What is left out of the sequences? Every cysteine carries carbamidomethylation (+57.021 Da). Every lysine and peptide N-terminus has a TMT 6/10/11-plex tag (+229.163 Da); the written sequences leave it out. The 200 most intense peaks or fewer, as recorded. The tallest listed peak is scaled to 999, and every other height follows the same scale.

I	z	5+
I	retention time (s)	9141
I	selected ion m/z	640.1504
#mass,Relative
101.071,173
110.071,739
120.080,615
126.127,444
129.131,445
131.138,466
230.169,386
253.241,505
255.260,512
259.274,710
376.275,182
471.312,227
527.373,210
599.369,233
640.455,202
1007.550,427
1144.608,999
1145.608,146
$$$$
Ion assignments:
- y1, 376.275
- b2, 471.312
- b3, 599.369
- b6, 1007.550
- b7, 1144.608
- imm. Q, 101.071
- imm. H, 110.071
- imm. F, 120.080
- whole tag, 230.169
- tag reporter, 126.127
- tag reporter, 129.131
- tag reporter, 131.138
- b7 M+1, 1145.608
Best match: LQQFFNHHMFILEQEEYKK
Est. probability: 0.90
Lower-ranked matches: none in contention
Mods: only the fixed ones
Molecular formula: C141[13C]12H229N32[15N]3O37S
Error: +0.3 ppm
Backbone bonds with an ion: 5 of 18
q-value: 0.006
Precursor neutral mass: 3195.716 Da

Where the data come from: This one is from Mytilus galloprovincialis. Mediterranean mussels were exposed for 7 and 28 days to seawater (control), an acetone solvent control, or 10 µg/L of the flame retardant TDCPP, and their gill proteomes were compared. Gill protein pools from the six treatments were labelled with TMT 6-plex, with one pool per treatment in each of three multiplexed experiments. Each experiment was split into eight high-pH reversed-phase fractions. Experimental condition: run type: fraction series; material: gills; mixed conditions: control, solvent control (acetone) and TDCPP 10 µg/L at 7 and 28 days; extract: high pH reversed-phase peptide fraction; fraction: fraction 7. Digestion: trypsin. Instrument of acquisition: LTQ Orbitrap Elite.